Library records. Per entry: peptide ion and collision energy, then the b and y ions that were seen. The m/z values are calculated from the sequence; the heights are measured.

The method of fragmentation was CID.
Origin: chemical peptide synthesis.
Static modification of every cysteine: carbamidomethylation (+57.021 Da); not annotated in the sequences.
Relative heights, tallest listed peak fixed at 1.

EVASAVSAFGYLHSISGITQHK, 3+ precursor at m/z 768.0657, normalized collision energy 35
#1 385.711 (0.020) = y7(2+)
#2 458.225 (0.020) = b5
#3 485.769 (0.020) = y9(2+)
#4 513.278 (0.030) = y4
#5 554.299 (0.040) = y10(2+)
#6 557.293 (0.040) = b6
#7 610.841 (0.030) = y11(2+)
#8 626.362 (0.030) = y5
#9 644.325 (0.030) = b7
#10 666.833 (0.030) = b13(2+)
#11 683.383 (0.010) = y6
#12 692.373 (0.230) = y12(2+)
#13 710.349 (0.030) = b14(2+)
#14 715.362 (0.020) = b8
#15 720.883 (0.160) = y13(2+)
#16 794.418 (0.240) = y14(2+)
#17 810.407 (0.010) = b16(2+)
#18 829.936 (0.230) = y15(2+)
#19 838.918 (0.010) = b17(2+)
#20 862.430 (0.020) = b9
#21 873.452 (1.000) = y16(2+)
#22 883.500 (0.020) = y8
#23 895.460 (0.010) = b18(2+)
#24 919.452 (0.020) = b10
#25 922.986 (0.680) = y17(2+)
#26 958.505 (0.260) = y18(2+)
#27 970.532 (0.020) = y9
#28 1002.021 (0.220) = y19(2+)
#29 1010.013 (0.010) = b20(2+)
#30 1037.539 (0.470) = y20(2+)
#31 1078.542 (0.030) = b21(2+)
#32 1107.591 (0.010) = y10

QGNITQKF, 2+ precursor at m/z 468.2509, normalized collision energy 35
#1 166.086 (0.500) = y1
#2 294.181 (0.250) = y2
#3 385.711 (0.950) = b7(2+)
#4 404.222 (1.000) = y7(2+)
#5 422.240 (0.200) = y3
#6 642.321 (0.500) = b6
#7 770.416 (0.700) = b7

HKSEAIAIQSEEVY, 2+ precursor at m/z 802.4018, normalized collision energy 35
#1 266.161 (0.020) = b2
#2 281.150 (0.010) = y2
#3 410.192 (0.010) = y3
#4 482.236 (0.030) = b4
#5 489.772 (0.020) = b9(2+)
#6 533.288 (0.010) = b10(2+)
#7 539.235 (0.040) = y4
#8 553.273 (0.050) = b5
#9 597.809 (0.050) = b11(2+)
#10 626.267 (0.020) = y5
#11 662.331 (0.290) = b12(2+)
#12 666.357 (0.310) = b6
#13 711.865 (1.000) = b13(2+)
#14 737.394 (0.200) = b7
#15 754.325 (0.090) = y6
#16 850.478 (0.420) = b8
#17 867.409 (0.050) = y7
#18 938.447 (0.030) = y8
#19 978.537 (0.250) = b9
#20 1051.531 (0.010) = y9
#21 1065.569 (0.050) = b10
#22 1194.611 (0.080) = b11
#23 1323.654 (0.050) = b12
#24 1338.642 (0.010) = y12
#25 1466.737 (0.010) = y13

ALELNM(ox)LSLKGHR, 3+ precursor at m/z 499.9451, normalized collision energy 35
#1 185.128 (0.100) = b2
#2 314.171 (0.040) = b3
#3 349.209 (0.030) = y6(2+)
#4 369.199 (0.010) = y3
#5 405.751 (0.020) = y7(2+)
#6 427.255 (0.030) = b4
#7 479.269 (0.070) = y8(2+)
#8 536.290 (0.170) = y9(2+)
#9 592.832 (0.280) = y10(2+)
#10 593.829 (0.090) = b11(2+)
#11 657.353 (1.000) = y11(2+)

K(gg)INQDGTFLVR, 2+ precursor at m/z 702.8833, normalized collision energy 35
#1 274.187 (0.070) = y2
#2 356.229 (0.240) = b2
#3 357.182 (0.040) = b5(2+)
#4 387.271 (0.120) = y3
#5 468.251 (0.010) = y8(2+)
#6 470.272 (0.120) = b3
#7 509.751 (0.010) = b8(2+)
#8 525.272 (0.030) = y9(2+)
#9 534.340 (0.120) = y4
#10 566.293 (0.010) = b9(2+)
#11 581.814 (0.110) = y10(2+)
#12 598.331 (0.070) = b4
#13 615.828 (0.020) = b10(2+)
#14 635.388 (0.070) = y5
#15 692.409 (0.310) = y6
#16 713.358 (0.080) = b5
#17 770.379 (0.010) = b6
#18 807.436 (0.240) = y7
#19 871.427 (0.050) = b7
#20 935.495 (0.200) = y8
#21 1018.495 (0.080) = b8
#22 1049.537 (1.000) = y9
#23 1131.579 (0.080) = b9
#24 1162.621 (0.060) = y10
#25 1230.648 (0.190) = b10

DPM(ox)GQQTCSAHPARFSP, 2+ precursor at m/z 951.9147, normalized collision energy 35
#1 674.362 (0.190) = y6
#2 772.357 (0.030) = y14(2+)
#3 774.309 (0.030) = b7
#4 777.333 (0.020) = b14(2+)
#5 811.421 (0.050) = y7
#6 845.875 (0.050) = y15(2+)
#7 850.867 (0.050) = b15(2+)
#8 894.383 (1.000) = b16(2+)
#9 934.339 (0.080) = b8
#10 969.490 (0.020) = y9
#11 1092.408 (0.010) = b10
#12 1129.521 (0.020) = y10
#13 1229.467 (0.090) = b11
#14 1230.568 (0.050) = y11
#15 1543.707 (0.010) = y14

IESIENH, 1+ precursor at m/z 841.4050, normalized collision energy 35
#1 243.134 (0.040) = b2
#2 270.120 (0.340) = y2
#3 330.166 (0.160) = b3
#4 399.162 (0.290) = y3
#5 443.250 (0.050) = b4
#6 512.246 (0.160) = y4
#7 572.293 (0.030) = b5
#8 599.278 (1.000) = y5
#9 686.336 (0.730) = b6
#10 728.321 (0.080) = y6

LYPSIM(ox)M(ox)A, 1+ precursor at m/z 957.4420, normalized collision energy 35
#1 384.126 (0.060) = y3
#2 497.210 (0.030) = y4
#3 681.295 (1.000) = y6
#4 721.359 (0.030) = b6
#5 844.358 (0.010) = y7
#6 868.394 (0.050) = b7

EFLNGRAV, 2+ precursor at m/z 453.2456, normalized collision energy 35
#1 189.123 (0.098) = y2
#2 258.648 (0.146) = y5(2+)
#3 277.118 (0.171) = b2
#4 315.190 (0.415) = y6(2+)
#5 345.224 (0.122) = y3
#6 388.724 (0.049) = y7(2+)
#7 390.202 (0.122) = b3
#8 394.706 (0.219) = b7(2+)
#9 402.246 (1.000) = y4
#10 504.245 (0.049) = b4
#11 516.289 (0.927) = y5
#12 629.373 (0.317) = y6
#13 717.368 (0.024) = b6
#14 788.405 (0.049) = b7

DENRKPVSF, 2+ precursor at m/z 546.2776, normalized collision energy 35
#1 166.086 (0.060) = y1
#2 245.077 (0.100) = b2
#3 253.118 (0.240) = y2
#4 352.187 (0.020) = y3
#5 370.688 (0.030) = b6(2+)
#6 420.222 (0.570) = b7(2+)
#7 424.243 (0.910) = y7(2+)
#8 449.239 (0.400) = y4
#9 463.738 (0.370) = b8(2+)
#10 488.764 (1.000) = y8(2+)
#11 515.221 (0.270) = b4
#12 577.334 (0.060) = y5
#13 643.316 (0.620) = b5
#14 733.436 (0.030) = y6
#15 740.369 (0.030) = b6
#16 839.437 (0.260) = b7
#17 847.478 (0.050) = y7
#18 926.469 (0.030) = b8